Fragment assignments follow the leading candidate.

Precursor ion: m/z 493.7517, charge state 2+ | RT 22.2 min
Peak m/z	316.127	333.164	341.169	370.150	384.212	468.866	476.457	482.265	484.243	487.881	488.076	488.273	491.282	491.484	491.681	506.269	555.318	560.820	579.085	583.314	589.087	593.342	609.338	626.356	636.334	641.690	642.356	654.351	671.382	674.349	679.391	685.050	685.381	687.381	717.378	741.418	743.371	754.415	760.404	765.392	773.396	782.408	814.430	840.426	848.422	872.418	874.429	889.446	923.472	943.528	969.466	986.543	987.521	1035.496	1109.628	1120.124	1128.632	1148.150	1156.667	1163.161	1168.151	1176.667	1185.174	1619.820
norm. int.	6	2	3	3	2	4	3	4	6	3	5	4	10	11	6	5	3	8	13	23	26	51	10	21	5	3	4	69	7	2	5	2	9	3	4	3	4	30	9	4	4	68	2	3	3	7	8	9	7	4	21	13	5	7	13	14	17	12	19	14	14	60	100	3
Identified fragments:
760.404	y6
889.446	y7 +E
484.243	b4
583.314	b5 +V
654.351	b6 +A
782.408	b7 +Q
316.127	y2-NH3
743.371	y6-NH3
872.418	y7-NH3
555.318	a5
626.356	a6
754.415	a7
Call: PERTVAQW
Conf.: almost certain
Modified residues: none
Chemical formula: C44H67N13O13
Calculated mass: 985.4981 Da
Precursor neutral mass: 985.489 Da

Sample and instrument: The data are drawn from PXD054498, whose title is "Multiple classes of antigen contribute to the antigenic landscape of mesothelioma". The origin of the sample is Homo sapiens. Sample details: material: pleural effusion cells; clinical group: epithelioid malignant pleural mesothelioma; extract: HLA class I peptides (W6/32 immunoprecipitation). The workflow contained no protease digestion step. MS instrument: Bruker Daltonics timsTOF series.